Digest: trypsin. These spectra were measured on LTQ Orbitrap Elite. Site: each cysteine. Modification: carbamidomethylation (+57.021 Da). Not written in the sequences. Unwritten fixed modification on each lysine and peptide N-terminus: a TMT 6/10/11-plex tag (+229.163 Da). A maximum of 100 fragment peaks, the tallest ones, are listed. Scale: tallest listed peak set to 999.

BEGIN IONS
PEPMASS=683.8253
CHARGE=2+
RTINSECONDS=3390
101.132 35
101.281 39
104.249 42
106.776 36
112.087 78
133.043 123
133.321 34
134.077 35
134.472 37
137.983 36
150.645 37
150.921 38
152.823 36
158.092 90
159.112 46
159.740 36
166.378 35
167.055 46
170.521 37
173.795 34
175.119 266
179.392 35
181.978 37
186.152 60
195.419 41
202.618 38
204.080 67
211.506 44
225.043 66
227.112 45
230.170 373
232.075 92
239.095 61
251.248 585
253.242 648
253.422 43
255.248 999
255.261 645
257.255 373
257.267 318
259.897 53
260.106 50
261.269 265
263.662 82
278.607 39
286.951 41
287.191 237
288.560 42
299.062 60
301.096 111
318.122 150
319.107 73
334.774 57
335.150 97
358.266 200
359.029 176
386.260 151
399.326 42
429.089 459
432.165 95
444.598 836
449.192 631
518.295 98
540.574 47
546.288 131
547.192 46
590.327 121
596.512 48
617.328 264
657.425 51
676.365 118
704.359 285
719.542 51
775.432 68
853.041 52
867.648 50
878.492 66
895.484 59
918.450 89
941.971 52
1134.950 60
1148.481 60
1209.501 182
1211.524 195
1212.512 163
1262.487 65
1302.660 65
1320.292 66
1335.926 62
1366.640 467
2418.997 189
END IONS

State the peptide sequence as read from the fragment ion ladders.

Since the precursor at m/z 683.8253 has charge 2+, its neutral mass is 1365.636 Da.

Starting from water plus a proton (19.018), the y series reads from the C-terminus:
y1 175.119: +156.101 = R
y2 335.150: +160.031 = C(+57.02)
y3 449.192: +114.042 = N
Mass difference, last y ion to MH+: 917.45 = a gap, not read here

b ladder from the N-terminus, baseline proton = 1.007:
b1 287.191: +286.184 = G with the terminal +229.16
b2 386.260: +99.069 = V
b3 546.288: +160.028 = C(+57.02)
b4 617.328: +71.040 = A
b5 704.359: +87.031 = S
b7 918.450: +214.091 = a gap that may be D + V (this step gives no order)
Step from the final b ion to the whole peptide (MH+ - H2O): 430.18 = a gap, not read here

From these steps alone: GVCAS[214.091 Da]NCR.

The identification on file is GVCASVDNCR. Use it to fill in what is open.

The gap of 214.091 is VD, calculated 214.095.
Peptide mass: 1365.633 Da (calculated).

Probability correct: 0.99
Peak assignments: 112.087 Imm-R-NH3, 133.043 Imm-C(cam), 158.092 y(1)-NH3, 175.119 y(1), 230.170 intact tag, 287.191 b(1), 301.096 int CAS-H2O, 318.122 y(2)-NH3, 319.107 int CAS, 335.150 y(2), 358.266 a(2), 386.260 b(2), 432.165 y(3)-NH3, 449.192 y(3), 518.295 a(3), 546.288 b(3), 547.192 y(4)-NH3, 617.328 b(4), 676.365 a(5), 704.359 b(5), 918.450 b(7), 1366.640 prec